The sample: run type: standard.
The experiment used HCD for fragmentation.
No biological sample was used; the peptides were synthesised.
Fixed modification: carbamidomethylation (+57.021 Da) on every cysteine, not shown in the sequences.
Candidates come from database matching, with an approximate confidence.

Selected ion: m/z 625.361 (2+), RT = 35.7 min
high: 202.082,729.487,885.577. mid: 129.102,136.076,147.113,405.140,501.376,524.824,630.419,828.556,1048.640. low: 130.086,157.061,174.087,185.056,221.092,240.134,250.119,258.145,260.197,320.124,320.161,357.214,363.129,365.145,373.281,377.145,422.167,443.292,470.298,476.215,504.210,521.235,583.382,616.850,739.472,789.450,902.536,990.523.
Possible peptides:
- SNYGVVEKLLK | near certain
Modified residues: none
Formula: C57H96N14O17
Theoretical neutral mass: 1248.7078 Da
Matched intensity: 88%
Annotation: y1-18 at 129.102; y1-17 at 130.086; Imm-Y at 136.076; y1 at 147.113; a2 at 174.087; b2-17 at 185.056; b2 at 202.082; internal-YG at 221.092; internal-EK-18 at 240.134; internal-EK at 258.145; y2 at 260.197; internal-YGV at 320.161; internal-VEK at 357.214; b3 at 365.145; y3 at 373.281; b4-17 at 405.140; b4 at 422.167; y8^2+ at 443.292; internal-VEKL at 470.298; y4 at 501.376; b5-17 at 504.210; b5 at 521.235; y9^2+ at 524.824; prec-17^2+ at 616.850; y5 at 630.419; y6 at 729.487; y7 at 828.556; y8 at 885.577; b9 at 990.523; y9 at 1048.640